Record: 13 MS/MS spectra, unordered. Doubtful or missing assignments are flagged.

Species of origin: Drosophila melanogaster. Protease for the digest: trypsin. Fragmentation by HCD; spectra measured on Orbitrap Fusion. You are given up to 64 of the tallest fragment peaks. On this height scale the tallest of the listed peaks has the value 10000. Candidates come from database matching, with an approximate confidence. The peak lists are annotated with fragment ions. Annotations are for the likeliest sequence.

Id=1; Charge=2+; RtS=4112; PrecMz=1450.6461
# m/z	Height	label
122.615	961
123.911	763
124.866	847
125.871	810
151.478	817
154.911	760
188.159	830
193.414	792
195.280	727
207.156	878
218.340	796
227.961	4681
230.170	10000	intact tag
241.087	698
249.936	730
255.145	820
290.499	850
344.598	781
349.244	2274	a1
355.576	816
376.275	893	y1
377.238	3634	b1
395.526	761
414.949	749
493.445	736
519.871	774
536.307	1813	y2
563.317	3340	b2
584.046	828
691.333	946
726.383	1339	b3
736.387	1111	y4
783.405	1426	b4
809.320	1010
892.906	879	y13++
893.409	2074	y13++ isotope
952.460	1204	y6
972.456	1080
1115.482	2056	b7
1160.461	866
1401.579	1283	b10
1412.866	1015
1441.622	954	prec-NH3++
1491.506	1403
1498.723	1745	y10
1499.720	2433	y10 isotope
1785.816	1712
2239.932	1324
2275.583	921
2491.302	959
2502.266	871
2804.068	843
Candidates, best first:
#1 [TMT6plex]-FWYGGC[Carbamidomethyl]DGNDNRFESEAEC[Carbamidomethyl]K[TMT6plex] as its M+1 isotope	98%

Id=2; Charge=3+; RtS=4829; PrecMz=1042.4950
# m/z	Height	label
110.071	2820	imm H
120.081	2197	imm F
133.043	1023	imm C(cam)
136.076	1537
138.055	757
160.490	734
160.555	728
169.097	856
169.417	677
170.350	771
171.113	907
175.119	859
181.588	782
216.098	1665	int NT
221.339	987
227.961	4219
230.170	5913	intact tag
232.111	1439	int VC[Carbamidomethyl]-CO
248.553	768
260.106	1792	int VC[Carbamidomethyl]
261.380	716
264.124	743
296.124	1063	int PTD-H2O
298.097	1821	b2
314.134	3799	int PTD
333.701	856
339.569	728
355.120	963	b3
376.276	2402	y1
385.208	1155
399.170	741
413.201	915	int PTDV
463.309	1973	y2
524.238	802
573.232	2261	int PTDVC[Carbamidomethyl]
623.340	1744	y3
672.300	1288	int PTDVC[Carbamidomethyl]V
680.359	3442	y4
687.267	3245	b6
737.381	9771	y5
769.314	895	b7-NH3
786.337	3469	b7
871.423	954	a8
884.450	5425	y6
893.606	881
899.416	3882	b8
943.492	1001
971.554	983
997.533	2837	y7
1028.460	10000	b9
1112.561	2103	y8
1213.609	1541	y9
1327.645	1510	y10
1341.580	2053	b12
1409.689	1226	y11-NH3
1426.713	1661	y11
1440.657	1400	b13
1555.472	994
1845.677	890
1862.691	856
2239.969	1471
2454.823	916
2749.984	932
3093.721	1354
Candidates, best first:
#1 HC[Carbamidomethyl]GFGQVLEPTDVC[Carbamidomethyl]VVNTDLFGGC[Carbamidomethyl]SK[TMT6plex]	99%

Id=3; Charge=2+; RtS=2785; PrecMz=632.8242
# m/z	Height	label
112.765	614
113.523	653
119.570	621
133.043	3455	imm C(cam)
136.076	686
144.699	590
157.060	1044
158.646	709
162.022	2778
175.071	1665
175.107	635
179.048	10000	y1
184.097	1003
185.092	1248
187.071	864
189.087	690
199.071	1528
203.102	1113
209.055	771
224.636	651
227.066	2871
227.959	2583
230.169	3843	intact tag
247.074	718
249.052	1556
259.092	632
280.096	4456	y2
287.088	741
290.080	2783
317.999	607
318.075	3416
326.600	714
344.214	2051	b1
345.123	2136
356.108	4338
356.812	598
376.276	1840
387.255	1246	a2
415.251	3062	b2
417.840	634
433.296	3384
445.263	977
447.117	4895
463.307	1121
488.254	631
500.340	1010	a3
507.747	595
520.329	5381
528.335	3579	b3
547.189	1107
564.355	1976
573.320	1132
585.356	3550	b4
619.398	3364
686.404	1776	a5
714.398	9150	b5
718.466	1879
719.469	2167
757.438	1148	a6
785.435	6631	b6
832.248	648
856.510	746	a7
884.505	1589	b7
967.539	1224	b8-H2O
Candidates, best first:
#1 [TMT6plex]-NAIGEAVTTC[Carbamidomethyl]	99%

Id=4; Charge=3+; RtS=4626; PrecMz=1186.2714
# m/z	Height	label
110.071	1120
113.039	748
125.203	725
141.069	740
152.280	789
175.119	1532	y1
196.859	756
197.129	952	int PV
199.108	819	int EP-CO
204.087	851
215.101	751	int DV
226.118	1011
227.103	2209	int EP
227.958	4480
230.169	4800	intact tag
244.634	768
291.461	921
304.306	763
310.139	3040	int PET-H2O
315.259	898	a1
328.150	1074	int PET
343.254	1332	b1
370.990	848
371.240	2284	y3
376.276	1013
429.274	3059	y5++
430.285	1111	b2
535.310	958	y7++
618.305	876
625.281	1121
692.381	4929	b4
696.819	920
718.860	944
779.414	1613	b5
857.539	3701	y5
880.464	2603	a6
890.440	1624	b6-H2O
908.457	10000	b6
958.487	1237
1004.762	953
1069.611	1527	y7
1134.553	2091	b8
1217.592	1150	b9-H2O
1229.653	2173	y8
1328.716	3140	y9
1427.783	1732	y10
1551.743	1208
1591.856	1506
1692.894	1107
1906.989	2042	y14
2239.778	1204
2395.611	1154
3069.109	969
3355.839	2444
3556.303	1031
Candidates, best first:
#1 [TMT6plex]-ISFDSEPETLSDVSQTYVVC[Carbamidomethyl]PDK[TMT6plex]EPVR as its M+1 isotope	99%

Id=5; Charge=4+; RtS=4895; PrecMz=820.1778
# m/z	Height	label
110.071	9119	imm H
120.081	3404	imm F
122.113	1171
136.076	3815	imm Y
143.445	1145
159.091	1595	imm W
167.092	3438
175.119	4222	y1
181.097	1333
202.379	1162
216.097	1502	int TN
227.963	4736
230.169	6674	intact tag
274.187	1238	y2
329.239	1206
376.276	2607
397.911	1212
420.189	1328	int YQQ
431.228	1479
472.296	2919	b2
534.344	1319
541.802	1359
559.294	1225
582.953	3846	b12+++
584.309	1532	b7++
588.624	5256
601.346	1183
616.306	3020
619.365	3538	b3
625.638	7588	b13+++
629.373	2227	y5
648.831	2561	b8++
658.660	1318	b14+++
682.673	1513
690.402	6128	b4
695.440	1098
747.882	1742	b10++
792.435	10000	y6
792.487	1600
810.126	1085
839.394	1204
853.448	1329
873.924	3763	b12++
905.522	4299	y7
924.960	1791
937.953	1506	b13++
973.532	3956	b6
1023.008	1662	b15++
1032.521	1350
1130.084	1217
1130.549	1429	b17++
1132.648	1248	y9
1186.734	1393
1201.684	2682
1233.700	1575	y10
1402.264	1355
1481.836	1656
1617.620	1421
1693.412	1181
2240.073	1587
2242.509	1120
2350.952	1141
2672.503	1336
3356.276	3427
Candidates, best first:
#1 [TMT6plex]-EIFAPWH[Carbamidomethyl]EPTHDQVATNLIYQQVVR	75%

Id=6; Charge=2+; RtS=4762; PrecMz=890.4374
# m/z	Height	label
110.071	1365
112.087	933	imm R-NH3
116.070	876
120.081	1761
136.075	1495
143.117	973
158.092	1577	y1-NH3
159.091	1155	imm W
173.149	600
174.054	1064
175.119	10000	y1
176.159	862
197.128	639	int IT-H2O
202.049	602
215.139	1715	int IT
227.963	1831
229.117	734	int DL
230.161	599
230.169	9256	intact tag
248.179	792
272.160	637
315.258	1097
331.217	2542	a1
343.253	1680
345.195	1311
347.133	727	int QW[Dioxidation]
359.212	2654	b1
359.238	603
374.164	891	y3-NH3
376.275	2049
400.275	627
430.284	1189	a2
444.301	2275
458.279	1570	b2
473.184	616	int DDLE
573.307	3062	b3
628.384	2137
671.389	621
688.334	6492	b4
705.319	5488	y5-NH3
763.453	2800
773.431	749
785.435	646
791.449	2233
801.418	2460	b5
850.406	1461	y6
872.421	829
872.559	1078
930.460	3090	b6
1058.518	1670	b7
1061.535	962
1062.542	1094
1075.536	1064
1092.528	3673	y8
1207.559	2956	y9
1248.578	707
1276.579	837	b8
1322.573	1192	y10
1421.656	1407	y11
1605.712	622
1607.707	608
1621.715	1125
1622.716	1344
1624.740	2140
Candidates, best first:
#1 [TMT6plex]-EVDDLEQW[Dioxidation]ITDR	90%

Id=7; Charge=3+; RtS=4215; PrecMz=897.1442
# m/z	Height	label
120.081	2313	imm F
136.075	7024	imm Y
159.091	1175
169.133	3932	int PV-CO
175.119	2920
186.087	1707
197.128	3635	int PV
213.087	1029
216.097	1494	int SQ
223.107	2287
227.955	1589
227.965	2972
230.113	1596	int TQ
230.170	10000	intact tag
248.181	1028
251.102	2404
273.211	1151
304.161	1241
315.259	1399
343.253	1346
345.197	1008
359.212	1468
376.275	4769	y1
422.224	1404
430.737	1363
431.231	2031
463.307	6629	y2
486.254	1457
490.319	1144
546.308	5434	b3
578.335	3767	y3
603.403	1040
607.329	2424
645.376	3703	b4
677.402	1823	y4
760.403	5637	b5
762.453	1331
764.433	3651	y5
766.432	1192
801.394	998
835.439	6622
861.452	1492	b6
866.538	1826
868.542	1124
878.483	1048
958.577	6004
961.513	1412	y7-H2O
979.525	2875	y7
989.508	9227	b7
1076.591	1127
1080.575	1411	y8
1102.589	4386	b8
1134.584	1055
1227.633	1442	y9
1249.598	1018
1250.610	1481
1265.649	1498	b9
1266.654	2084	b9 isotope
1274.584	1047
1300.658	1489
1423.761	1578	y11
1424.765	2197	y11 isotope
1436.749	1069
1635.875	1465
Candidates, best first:
#1 [TMT6plex]-STQVDTQLYPVFTSQSVDSK[TMT6plex] as its M+1 isotope	99%

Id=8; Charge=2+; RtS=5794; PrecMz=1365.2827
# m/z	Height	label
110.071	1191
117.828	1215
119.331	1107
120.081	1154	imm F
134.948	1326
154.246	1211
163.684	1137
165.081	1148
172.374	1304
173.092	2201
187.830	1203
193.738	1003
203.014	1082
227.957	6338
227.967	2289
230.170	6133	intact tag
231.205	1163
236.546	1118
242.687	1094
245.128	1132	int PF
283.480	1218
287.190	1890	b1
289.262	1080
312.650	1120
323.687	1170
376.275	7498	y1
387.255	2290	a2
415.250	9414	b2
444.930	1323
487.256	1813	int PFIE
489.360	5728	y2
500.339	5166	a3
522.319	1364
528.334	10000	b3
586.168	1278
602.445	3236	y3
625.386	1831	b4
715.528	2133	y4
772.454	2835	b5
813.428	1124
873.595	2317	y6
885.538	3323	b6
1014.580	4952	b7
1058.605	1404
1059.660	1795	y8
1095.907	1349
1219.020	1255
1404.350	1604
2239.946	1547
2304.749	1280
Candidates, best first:
#1 [TMT6plex]-GQLPFIELNGEEIADSAIIIK[TMT6plex] as its M+1 isotope	98%

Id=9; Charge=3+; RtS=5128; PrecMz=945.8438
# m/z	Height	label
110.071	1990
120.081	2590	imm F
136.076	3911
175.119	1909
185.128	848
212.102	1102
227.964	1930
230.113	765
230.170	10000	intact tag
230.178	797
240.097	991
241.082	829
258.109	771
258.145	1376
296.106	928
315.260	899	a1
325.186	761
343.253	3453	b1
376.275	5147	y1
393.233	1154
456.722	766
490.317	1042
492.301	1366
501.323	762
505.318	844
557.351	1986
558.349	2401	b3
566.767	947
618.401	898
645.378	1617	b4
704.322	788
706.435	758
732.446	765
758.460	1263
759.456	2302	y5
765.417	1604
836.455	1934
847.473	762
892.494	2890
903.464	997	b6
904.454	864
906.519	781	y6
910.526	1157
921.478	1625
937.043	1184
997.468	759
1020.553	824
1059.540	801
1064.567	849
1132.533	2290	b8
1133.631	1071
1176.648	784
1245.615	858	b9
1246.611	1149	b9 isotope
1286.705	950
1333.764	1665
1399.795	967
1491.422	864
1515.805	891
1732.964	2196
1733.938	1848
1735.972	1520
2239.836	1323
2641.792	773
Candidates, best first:
#1 [TMT6plex]-LNTSEENDLLLQTVEFPQGTK[TMT6plex] as its M+1 isotope	90%

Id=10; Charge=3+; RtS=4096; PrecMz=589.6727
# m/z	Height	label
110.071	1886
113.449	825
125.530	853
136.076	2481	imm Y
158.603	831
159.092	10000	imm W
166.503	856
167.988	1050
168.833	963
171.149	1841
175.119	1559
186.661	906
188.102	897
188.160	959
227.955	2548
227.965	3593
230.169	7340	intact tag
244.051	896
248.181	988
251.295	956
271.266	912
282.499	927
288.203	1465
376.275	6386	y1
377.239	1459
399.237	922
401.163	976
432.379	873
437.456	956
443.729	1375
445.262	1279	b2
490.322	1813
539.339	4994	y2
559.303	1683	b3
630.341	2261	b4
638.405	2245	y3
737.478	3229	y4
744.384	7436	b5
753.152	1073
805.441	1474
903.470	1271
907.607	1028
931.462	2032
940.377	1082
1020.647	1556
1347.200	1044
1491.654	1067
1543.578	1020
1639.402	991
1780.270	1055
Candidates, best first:
#1 [TMT6plex]-SQNANWVVVYK[TMT6plex] as its M+1 isotope	99%

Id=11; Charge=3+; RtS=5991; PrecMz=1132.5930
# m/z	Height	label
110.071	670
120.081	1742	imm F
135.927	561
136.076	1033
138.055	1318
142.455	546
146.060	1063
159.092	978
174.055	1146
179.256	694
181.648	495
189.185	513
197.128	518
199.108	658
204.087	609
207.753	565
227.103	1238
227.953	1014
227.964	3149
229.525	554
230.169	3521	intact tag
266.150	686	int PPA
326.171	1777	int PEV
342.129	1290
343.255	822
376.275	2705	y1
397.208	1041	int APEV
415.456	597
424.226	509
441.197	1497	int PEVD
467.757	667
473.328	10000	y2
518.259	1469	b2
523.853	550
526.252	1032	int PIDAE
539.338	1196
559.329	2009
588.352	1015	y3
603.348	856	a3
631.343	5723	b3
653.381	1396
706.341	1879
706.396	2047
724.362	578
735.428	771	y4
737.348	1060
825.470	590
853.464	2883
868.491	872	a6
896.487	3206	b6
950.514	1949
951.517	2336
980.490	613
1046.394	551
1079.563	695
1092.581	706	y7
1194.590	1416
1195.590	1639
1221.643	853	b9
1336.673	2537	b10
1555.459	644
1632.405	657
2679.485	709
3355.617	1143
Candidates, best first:
#1 [TMT6plex]-QC[Carbamidomethyl]LPPAPEVDIPIDAEQTVLEDFDPK[TMT6plex] as its M+1 isotope	90%

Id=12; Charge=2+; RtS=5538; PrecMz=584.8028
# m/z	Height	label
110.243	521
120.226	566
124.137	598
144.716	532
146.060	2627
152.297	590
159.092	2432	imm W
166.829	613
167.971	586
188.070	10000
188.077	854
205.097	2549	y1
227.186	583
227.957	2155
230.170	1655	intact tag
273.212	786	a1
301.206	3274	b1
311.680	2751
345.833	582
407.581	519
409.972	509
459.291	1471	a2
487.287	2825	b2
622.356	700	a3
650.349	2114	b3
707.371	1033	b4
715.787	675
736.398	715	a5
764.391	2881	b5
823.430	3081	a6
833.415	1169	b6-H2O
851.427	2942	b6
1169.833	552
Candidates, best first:
#1 [TMT6plex]-AWYGGSLW	99%

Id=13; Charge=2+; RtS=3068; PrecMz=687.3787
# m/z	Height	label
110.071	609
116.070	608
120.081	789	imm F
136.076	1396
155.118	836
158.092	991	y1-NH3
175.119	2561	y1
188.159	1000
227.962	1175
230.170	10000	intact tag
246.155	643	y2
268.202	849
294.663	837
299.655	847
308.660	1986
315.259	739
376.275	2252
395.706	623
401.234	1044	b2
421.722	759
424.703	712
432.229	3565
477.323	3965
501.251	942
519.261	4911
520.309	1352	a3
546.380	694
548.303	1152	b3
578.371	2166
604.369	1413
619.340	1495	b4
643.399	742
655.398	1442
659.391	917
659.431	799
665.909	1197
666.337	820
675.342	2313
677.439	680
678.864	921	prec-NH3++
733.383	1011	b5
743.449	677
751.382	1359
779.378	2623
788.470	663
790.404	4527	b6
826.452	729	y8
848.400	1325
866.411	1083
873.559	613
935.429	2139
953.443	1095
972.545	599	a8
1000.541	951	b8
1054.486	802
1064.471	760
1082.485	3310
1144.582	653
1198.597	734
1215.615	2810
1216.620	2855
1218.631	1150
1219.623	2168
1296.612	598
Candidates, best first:
#1 [TMT6plex]-GNFANGPLQAR	99%